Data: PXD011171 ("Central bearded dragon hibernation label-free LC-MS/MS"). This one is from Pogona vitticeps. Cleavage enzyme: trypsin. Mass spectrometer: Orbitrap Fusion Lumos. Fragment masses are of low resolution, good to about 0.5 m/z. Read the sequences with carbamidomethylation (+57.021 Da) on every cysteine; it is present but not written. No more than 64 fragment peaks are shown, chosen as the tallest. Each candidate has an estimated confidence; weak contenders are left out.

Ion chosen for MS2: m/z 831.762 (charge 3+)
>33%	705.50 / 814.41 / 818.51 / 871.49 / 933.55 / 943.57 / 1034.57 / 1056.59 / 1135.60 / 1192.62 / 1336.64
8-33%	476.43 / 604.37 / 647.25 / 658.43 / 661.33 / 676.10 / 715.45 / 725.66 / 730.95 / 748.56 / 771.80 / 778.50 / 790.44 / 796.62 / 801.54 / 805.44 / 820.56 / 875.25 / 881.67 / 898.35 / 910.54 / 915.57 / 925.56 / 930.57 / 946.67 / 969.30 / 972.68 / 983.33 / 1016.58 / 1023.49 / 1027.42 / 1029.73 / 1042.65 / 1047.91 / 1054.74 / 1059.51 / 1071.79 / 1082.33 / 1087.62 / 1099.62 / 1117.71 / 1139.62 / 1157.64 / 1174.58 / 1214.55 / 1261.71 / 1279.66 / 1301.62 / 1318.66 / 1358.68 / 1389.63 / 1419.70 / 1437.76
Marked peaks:
476.43	y4
604.37	y5
658.43	b6
705.50	y6
715.45	b7
814.41	b8
818.51	y7
933.55	y8
943.57	b9
969.30	y19²⁺
1016.58	y9-H2O
1034.57	y9
1056.59	b10
1117.71	y22-H2O²⁺ or y10-H2O
1135.60	y10
1139.62	b11-H2O
1157.64	b11
1192.62	y11
1261.71	y12-H2O
1279.66	y12
1301.62	b13
1336.64	y13
1358.68	b14
1437.76	y14
Interpretation: IKEEGTGVELTGSGTTDITQTLSR - 99%
Mods: none | Theoretical neutral mass: 2492.2606 Da | Bond coverage: 16 of 23 | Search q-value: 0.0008